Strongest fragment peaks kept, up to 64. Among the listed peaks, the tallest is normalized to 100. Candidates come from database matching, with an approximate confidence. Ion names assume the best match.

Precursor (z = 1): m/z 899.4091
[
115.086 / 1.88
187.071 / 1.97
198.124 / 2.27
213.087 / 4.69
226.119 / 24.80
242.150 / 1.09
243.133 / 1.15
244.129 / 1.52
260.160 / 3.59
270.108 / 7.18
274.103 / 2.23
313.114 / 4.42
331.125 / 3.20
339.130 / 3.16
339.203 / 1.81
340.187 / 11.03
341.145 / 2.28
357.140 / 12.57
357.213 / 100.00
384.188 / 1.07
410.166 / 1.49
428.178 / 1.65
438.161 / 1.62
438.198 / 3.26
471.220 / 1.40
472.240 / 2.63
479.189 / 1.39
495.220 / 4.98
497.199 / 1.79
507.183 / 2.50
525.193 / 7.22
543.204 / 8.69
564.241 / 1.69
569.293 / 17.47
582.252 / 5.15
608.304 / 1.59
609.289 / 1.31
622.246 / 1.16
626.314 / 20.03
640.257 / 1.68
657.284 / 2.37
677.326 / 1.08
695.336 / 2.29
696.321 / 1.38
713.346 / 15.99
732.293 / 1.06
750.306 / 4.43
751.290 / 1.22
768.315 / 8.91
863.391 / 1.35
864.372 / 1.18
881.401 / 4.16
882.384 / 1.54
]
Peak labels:
260.16 → y2
357.21 → y3
472.24 → y4
569.29 → y5
626.31 → y6
713.35 → y7
187.07 → b2
274.10 → b3
331.13 → b4
428.18 → b5
543.20 → b6
640.26 → b7
768.32 → b8
242.15 → y2-18
339.20 → y3-18
608.30 → y6-18
609.29 → y6-17
695.34 → y7-18
696.32 → y7-17
313.11 → b4-18
410.17 → b5-18
525.19 → b6-18
622.25 → b7-18
750.31 → b8-18
751.29 → b8-17
881.40 → precursor-18
882.38 → precursor-17
198.12 → int(PQ-28)
213.09 → int(PD)
226.12 → int(PQ)
270.11 → int(GPD)
341.15 → int(DPQ)
357.14 → int(SGPD)
438.20 → int(PDPQ)
Assignment: DASGPDPQL (confident)
Modified residues: none
Formula: C37H58N10O16
Calculated mass: 898.4032 Da
Mass error: -1.6 ppm
Intensity explained: 86%
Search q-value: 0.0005
Source protein: WD repeat-containing protein 70 (WDR70, Q9NW82)
Residues: 13-21
Organism: Homo sapiens
Neutral mass: 898.402 Da

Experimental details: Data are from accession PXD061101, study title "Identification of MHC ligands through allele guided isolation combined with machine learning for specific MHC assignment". The sample was sourced from Homo sapiens. No protease was added before measurement. Instrument: Q Exactive, HCD.